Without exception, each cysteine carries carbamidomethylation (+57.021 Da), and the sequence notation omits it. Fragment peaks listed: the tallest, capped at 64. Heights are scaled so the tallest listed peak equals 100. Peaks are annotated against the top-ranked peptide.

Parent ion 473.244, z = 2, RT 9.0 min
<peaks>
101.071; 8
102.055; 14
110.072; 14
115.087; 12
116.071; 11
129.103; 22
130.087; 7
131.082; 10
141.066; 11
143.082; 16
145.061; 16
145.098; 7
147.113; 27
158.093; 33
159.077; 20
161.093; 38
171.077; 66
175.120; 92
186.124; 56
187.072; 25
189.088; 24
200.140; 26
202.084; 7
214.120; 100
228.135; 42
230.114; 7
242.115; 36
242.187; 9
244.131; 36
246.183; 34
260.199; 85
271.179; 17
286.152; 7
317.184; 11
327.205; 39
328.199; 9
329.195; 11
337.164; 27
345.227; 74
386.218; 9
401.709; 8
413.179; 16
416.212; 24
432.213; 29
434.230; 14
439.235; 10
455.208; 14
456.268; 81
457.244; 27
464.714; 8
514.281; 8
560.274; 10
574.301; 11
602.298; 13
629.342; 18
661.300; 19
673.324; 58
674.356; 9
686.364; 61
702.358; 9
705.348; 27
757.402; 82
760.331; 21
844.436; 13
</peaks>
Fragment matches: y2 (244.13), y5 (629.34), y6 (686.36), y7 (757.40), y8 (844.44), b2 (189.09), b6 (574.30), b7 (702.36), b2-H2O (171.08), b3-H2O (242.12), a2 (161.09), internal AGT (230.11), internal TRQ (386.22), imm. Q (101.07)
Interpretation: TSAGTRQPQ, high, 99%
PTMs: none; Elemental formula: C37H64N14O15; Calculated mass: 944.4676 Da; Share of listed intensity explained: 24%; Bonds covered: 6 of 8; Protein: Vitronectin (VTN, P04004); Species: Homo sapiens; Precursor neutral mass: 944.473 Da; Cleavage: one end was not made by the enzyme; Order not fixed by the main ion series: T5-R6, P8-Q9

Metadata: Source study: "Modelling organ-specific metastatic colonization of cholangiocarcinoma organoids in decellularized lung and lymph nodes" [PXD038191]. The biological source of the sample is Homo sapiens. Sample conditions: material: decellularized lung tissue. Protease: trypsin. The instrument was Orbitrap Fusion Lumos, and the fragmentation method was HCD.